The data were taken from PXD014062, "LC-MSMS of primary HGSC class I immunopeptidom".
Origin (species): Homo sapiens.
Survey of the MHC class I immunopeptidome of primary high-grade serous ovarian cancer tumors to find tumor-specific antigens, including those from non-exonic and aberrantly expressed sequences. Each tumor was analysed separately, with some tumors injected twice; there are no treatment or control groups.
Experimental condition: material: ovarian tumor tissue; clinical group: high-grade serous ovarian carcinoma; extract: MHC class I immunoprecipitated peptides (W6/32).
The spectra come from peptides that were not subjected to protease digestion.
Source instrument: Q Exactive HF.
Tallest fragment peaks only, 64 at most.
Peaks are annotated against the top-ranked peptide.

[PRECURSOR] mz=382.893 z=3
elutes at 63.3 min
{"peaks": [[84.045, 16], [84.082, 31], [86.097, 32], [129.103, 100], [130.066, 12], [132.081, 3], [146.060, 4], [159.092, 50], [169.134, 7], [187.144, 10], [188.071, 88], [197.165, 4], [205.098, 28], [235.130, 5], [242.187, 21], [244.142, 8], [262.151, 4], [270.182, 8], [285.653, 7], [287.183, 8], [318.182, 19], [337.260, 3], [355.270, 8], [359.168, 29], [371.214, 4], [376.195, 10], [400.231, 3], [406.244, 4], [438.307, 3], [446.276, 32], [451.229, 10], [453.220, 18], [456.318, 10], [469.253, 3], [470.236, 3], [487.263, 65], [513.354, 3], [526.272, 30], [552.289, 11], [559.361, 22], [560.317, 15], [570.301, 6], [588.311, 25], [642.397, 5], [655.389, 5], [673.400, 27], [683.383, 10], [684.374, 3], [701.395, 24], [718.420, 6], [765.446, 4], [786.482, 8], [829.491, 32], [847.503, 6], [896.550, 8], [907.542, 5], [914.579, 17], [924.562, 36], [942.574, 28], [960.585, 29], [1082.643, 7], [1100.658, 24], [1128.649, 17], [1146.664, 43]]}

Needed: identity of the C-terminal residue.
That is tryptophan (W).

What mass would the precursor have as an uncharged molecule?
1145.657 Da; that is (m/z − 1.00728) times 3.

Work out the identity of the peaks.
205.098 y(1) +W | 318.182 y(2) +L | 446.276 y(3) +K | 559.361 y(4) +I | 244.142 b(2) +SR | 359.168 b(3) +D | 487.263 b(4) +K | 588.311 b(5) +T | 701.395 b(6) +I | 829.491 b(7) +K | 942.574 b(8) +L | 642.397 y(5)-18 | 469.253 b(4)-18 | 470.236 b(4)-17 | 235.130 b(4)-18(2+) | 570.301 b(5)-18 | 285.653 b(5)-18(2+) | 683.383 b(6)-18 | 684.374 b(6)-17 | 406.244 b(7)-18(2+) | 924.562 b(8)-18 | 560.317 a(5) | 673.400 a(6) | 914.579 a(8) | 1146.664 prec | 242.187 internal IK | 355.270 internal IKL | 400.231 internal RDK | 456.318 internal TIKL | 84.082 immonium K-17 | 86.097 immonium L/I | 159.092 immonium W

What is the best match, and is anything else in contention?
SRDKTIKLW
Confidence in the match: almost certain, 99%

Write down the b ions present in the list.
b2, b3, b4, b5, b6, b7 and b8.